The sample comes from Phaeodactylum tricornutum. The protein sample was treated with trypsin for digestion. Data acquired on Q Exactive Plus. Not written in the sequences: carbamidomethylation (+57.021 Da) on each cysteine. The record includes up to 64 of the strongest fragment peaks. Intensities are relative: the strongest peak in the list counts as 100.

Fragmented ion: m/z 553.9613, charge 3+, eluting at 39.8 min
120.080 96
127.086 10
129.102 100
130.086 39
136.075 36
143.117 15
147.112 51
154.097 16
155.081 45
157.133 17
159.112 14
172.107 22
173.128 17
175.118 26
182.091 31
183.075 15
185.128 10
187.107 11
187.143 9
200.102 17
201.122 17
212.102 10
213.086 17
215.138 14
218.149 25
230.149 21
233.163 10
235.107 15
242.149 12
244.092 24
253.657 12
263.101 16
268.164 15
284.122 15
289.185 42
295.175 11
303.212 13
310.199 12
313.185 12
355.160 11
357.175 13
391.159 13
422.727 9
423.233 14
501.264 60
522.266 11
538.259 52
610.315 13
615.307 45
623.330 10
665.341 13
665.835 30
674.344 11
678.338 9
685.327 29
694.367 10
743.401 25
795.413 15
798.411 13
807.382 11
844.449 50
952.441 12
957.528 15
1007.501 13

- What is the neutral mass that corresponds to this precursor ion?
  1658.862 Da, where the mass equals 3 times (m/z − 1.00728).

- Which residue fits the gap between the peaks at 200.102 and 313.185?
  The gap equals 113.083 and corresponds to leucine or isoleucine (L/I), which has a residue mass of 113.084.

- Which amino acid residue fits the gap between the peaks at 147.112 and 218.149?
  The step is 71.037; alanine (A) has residue mass 71.037 and matches it.

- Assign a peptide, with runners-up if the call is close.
  QAIQDFLTKNPDAAK
Confidence: 99%

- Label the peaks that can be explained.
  {"120.080": "Imm-F", "129.102": "y1-18", "130.086": "y1-17", "147.112": "y1", "157.133": "int. AI-28", "172.107": "a2", "182.091": "b2-18", "183.075": "b2-17", "185.128": "int. AI", "187.143": "int. LT-28", "200.102": "b2", "201.122": "y2-17", "212.102": "int. NP", "213.086": "int. PD", "215.138": "int. LT", "218.149": "y2", "230.149": "int. TK", "235.107": "int. DF-28", "242.149": "int. IQ", "244.092": "int. QD", "263.101": "int. DF", "284.122": "int. PDA", "289.185": "y3", "295.175": "b3-18", "313.185": "b3", "355.160": "int. PDAA", "357.175": "int. IQD", "391.159": "int. QDF", "422.727": "y8^2", "423.233": "b4-18", "501.264": "y5", "538.259": "b5-18", "610.315": "y11^2", "615.307": "y6", "665.341": "y12-18^2", "665.835": "y12-17^2", "674.344": "y12^2", "685.327": "b6-18", "743.401": "y7", "798.411": "b7-18", "844.449": "y8", "957.528": "y9"}